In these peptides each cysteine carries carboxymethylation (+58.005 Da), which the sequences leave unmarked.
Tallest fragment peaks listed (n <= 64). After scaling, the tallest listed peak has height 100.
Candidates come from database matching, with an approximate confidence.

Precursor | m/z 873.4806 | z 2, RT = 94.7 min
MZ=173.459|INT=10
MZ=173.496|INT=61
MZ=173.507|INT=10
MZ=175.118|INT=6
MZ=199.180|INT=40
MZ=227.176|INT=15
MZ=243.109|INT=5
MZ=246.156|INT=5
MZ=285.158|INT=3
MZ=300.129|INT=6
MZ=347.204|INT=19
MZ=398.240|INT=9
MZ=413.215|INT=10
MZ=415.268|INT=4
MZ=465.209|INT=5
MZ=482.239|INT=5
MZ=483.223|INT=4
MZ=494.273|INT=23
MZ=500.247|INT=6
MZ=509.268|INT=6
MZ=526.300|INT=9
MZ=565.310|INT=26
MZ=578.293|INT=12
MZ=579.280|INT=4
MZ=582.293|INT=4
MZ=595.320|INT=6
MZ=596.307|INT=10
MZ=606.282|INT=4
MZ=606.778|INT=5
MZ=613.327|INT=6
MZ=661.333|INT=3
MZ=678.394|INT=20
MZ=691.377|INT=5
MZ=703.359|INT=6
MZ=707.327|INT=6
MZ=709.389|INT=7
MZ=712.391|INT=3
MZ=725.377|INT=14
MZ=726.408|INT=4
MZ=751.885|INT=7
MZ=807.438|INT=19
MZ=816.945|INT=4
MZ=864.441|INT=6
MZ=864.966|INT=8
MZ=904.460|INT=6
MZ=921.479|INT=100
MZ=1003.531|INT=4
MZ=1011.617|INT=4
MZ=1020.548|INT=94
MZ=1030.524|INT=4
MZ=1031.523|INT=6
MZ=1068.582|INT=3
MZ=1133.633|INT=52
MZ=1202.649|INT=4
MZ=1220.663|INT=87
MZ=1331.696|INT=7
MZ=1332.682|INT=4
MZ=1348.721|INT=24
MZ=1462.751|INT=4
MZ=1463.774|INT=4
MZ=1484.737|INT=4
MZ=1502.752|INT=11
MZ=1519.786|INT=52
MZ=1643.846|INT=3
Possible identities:
#1 IIGNQSLVNELAFTAR	99%
Molecular formula: C77H128N22O24 | Monoisotopic mass: 1744.9472 Da | Precursor error: -0.3 ppm | Matched intensity: 77% | Bonds covered: 14 of 15 | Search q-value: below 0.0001 | Observed mass: 1744.947 Da | Residues whose order the peaks leave open: G3-N4
Peak identities: 175.12 [y1+], 246.16 [y2+], 347.20 [y3+], 494.27 [y4+], 565.31 [y5+], 678.39 [y6+], 807.44 [y7+], 921.48 [y8+], 1020.55 [y9+], 1133.63 [y10+], 1220.66 [y11+], 1348.72 [y12+], 1519.79 [y14+], 816.95 [y15++], 227.18 [b2+], 398.24 [b4+], 526.30 [b5+], 613.33 [b6+], 726.41 [b7+], 904.46 [y8-NH3+], 1003.53 [y9-NH3+], 1202.65 [y11-H2O+], 1331.70 [y12-NH3+], 1502.75 [y14-NH3+], 751.89 [y14-NH3++], 509.27 [b5-NH3+], 595.32 [b6-H2O+], 596.31 [b6-NH3+], 709.39 [b7-NH3+], 199.18 [a2+], 864.97 [precursor-NH3++], 243.11 [int. NQ], 285.16 [int. IGN], 300.13 [int. GNQ], 413.22 [int. IGNQ]

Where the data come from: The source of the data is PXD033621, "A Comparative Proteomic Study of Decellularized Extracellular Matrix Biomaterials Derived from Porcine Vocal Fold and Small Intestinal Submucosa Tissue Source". Organism of origin: Sus scrofa. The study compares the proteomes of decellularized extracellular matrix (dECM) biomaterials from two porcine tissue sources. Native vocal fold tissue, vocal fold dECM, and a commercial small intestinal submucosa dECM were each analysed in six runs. Conditions of this sample: material: vocal fold; treatment: native (not decellularized). Protein digestion was performed with trypsin. The data come from Orbitrap Fusion.